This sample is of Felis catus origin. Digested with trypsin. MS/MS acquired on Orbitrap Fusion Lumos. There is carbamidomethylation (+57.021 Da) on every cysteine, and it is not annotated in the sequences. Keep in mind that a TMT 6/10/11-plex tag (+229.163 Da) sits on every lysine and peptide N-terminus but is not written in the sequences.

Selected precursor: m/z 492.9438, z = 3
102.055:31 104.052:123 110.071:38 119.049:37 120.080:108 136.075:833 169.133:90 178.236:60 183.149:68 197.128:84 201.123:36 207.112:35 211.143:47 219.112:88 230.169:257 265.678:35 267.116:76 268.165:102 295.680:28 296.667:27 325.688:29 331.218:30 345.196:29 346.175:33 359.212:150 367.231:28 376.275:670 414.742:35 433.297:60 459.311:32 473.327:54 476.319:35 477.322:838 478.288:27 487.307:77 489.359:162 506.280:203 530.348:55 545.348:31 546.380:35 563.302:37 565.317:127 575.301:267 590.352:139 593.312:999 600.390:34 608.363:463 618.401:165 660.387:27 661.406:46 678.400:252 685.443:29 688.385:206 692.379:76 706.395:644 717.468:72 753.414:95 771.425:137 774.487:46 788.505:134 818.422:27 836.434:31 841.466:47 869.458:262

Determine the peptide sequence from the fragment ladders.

The precursor's neutral mass is 1475.810 Da, given m/z 492.9438 and charge 3+.

Here is the y series, read from the C-terminus and starting from water plus a proton (19.018):
y1 376.275: +357.257 = K(+229.16)
y2 477.322: +101.047 = T
y3 608.363: +131.041 = M
y4 771.425: +163.062 = Y
End of the y ladder to MH+: 705.39 = a stretch of undetermined residues

Take a proton (1.007) as the start and read the b series from the N-terminus:
b1 359.212: +358.205 = E with the terminal +229.16
b2 506.280: +147.068 = F
b3 593.312: +87.032 = S
b4 706.395: +113.083 = L/I
b5 869.458: +163.063 = Y
From the final b ion to the full peptide (MH+, water subtracted): 589.35 = a stretch of undetermined residues

So the match is EFSIYMTK, and its mass works out to 1475.810 Da. The steps do not tell L from I, so the letters chosen there are not shown by the ladders.

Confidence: confident, 99%
Annotation: 102.055 = immonium E | 104.052 = immonium M | 120.080 = immonium F | 136.075 = immonium Y | 201.123 = int. SI | 230.169 = tag ion | 295.680 = y3-18^2 | 331.218 = a1 | 359.212 = b1 | 376.275 = y1 | 459.311 = y2-18 | 477.322 = y2 | 478.288 = a2 | 506.280 = b2 | 565.317 = a3 | 575.301 = b3-18 | 590.352 = y3-18 | 593.312 = b3 | 608.363 = y3 | 678.400 = a4 | 688.385 = b4-18 | 706.395 = b4 | 753.414 = y4-18 | 771.425 = y4 | 841.466 = a5 | 869.458 = b5